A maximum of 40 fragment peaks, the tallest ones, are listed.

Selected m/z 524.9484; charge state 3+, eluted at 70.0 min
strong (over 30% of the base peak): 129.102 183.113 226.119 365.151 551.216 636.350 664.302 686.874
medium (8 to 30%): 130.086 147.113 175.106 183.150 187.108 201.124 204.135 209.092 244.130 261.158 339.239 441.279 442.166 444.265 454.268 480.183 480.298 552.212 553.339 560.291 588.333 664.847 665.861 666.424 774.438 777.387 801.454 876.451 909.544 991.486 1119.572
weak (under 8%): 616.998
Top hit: DKPLKDVIIADC[+58.0055]GK - near certain
Elemental formula: C68H117N17O23S | Explained intensity: 63% | Cleavages seen: 11 of 13 | Source protein: Peptidyl-prolyl cis-trans isomerase B (PPIB, P23284) | Protein's organism: Homo sapiens | Precursor neutral mass: 1571.823 Da | Order taken from the database: D1-K2, P3-L4
Annotation: y1-H2O (129.102); y1-NH3 (130.086); y1 (147.113); y2-NH3 (187.108); y2 (204.135); b2-H2O (226.119); b2 (244.130); internal KPL (339.239); y3 (365.151); b4 (454.268); y4 (480.183); y5 (551.216); internal PLKDV (553.339); y10 2+ (560.291); y6 (664.302); internal PLKDVI (666.424); y7 (777.387); y8 (876.451); b8 (909.544); y9 (991.486); y10 (1119.572)

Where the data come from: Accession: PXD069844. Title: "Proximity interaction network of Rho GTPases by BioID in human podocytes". Derived from Homo sapiens. Conditions of this sample: material: immortalized podocytes, streptavidin pulldown. Digested with trypsin. Measured on Orbitrap Fusion.